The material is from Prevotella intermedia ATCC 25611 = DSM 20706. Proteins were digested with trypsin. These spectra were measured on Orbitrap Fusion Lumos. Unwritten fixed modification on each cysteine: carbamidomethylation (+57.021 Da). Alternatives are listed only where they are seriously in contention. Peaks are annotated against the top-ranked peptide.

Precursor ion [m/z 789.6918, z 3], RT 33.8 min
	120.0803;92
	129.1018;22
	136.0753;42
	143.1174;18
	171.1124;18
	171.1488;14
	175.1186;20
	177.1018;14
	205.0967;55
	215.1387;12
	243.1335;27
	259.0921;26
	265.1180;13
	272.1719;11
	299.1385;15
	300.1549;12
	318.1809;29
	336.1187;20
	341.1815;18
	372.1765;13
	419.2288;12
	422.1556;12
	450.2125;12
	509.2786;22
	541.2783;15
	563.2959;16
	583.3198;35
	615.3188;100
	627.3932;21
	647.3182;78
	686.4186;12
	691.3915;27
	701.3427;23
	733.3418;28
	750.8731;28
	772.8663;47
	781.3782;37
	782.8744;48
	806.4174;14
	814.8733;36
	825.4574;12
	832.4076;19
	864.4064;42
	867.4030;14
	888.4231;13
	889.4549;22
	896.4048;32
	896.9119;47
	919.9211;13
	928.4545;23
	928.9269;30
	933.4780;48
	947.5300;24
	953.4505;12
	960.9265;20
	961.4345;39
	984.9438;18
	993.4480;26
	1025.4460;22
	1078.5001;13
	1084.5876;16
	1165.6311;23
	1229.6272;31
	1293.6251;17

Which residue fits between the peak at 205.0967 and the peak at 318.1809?
The distance between the peaks is 113.0842, which fits the residue mass of leucine or isoleucine (L/I), 113.0841.

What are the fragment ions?
175.12,y1
450.21,y3
563.30,y4
691.39,y5
806.42,y6
953.45,y7
541.28,y8++
1293.63,y10
647.32,y10++
733.34,y12++
814.87,y13++
896.40,y14++
960.93,y15++
1025.45,y16++
205.10,b2
318.18,b3
627.39,y5-CH4SO
889.45,y7-CH4SO
509.28,y8-CH4SO++
1229.63,y10-CH4SO
615.32,y10-CH4SO++
701.34,y12-CH4SO++
782.87,y13-CH4SO++
864.41,y14-CH4SO++
928.93,y15-CH4SO++
993.45,y16-CH4SO++
177.10,a2
300.15,int. GLE
336.12,int. YGD
341.18,int. PDK
372.18,int. LEE
422.16,int. EEY
120.08,F immonium
136.08,Y immonium
896.91,y14++ iso1
961.43,y15++ iso1

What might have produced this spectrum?
FGLEEYYGDPDKM(ox)DKLM(ox)QR, high

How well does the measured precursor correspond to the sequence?
Using the theoretical m/z of 789.6926, one obtains an error of -1.0 ppm.